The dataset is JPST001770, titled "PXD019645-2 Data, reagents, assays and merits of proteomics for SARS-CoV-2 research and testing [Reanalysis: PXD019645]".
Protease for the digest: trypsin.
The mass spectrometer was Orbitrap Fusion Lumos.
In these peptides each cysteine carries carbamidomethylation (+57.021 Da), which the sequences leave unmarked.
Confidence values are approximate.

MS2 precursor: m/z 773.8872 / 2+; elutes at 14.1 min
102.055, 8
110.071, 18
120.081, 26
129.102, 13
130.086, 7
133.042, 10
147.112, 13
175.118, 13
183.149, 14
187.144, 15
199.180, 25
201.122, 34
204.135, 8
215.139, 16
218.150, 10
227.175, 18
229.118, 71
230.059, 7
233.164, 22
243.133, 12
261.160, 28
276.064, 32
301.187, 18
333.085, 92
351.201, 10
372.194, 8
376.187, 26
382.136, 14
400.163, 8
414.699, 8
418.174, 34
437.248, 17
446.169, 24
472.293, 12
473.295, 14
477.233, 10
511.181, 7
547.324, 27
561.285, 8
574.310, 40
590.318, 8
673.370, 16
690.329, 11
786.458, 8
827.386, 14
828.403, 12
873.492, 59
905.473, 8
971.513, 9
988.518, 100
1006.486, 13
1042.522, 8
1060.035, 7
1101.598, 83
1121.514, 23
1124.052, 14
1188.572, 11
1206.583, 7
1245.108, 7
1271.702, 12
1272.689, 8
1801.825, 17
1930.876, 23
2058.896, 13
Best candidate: CDGLIDSLVHYVR, 0.99
Modifications: only the fixed ones | Formula: C67H107N19O21S | Calculated monoisotopic mass: 1545.7610 Da | Precursor error: -0.7 ppm | Share of listed intensity explained: 55% | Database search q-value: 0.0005 | Observed mass: 1545.760 Da | Order not shown by the fragments: C1-D2, Y11-V12
Peaks accounted for: 110.071: immonium H, 133.042: a_1, 175.118: y_1, 199.180: internal-LI-CO, 201.122: internal-SL, 227.175: internal-LI, 229.118: internal-ID, 276.064: b_2, 333.085: b_3, 418.174: a_4, 437.248: y_3, 446.169: b_4, 574.310: y_4, 673.370: y_5, 786.458: y_6, 873.492: y_7, 988.518: y_8, 1101.598: y_9, 1271.702: y_11